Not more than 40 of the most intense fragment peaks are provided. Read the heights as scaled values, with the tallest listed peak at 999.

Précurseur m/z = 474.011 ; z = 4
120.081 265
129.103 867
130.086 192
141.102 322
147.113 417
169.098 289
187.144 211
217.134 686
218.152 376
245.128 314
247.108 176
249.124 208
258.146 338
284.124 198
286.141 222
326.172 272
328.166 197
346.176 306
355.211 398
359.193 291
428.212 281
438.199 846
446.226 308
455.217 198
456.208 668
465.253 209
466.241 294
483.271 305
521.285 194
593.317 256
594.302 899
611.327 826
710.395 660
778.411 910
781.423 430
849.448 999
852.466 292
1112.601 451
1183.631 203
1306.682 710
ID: PFTIKPLDEAAVQQHAK, 99%
Mods: none; Chemical formula: C86H137N23O25; Explained intensity: 60%; Taxon: Trichoplusia ni; Termini: one end was not made by the enzyme; Order taken from the database: P1-F2, I4-K5, P6-E9
Fragment annotation: y1 147.113; y2 218.152; y3 355.211; y4 483.271; y5 611.327; y6 710.395; y7 781.423; y8 852.466; y12 1306.682; b2 245.128; b3 346.176; b9++ 521.285; b10 1112.601; b11 1183.631; y1-H2O 129.103; y1-NH3 130.086; y4-NH3 466.241; y5-NH3 594.302; b3-H2O 328.166; a2 217.134; int(FT) 249.124; int(PLD) 326.172; int(PLDE) 455.217; immonium F 120.081

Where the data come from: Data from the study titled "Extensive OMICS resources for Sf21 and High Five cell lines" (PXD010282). Species listed for the study: Spodoptera frugiperda and Trichoplusia ni. Recorded for this sample: strain: High Five; material: cells; extract: tryptic peptides, high pH reversed-phase prefractionated; method: MaxQuant Andromeda peak list, HCD FTMS. The proteins underwent trypsin digestion. The peak lists were processed by MaxQuant, which moves fragments of known charge to their 1+ m/z.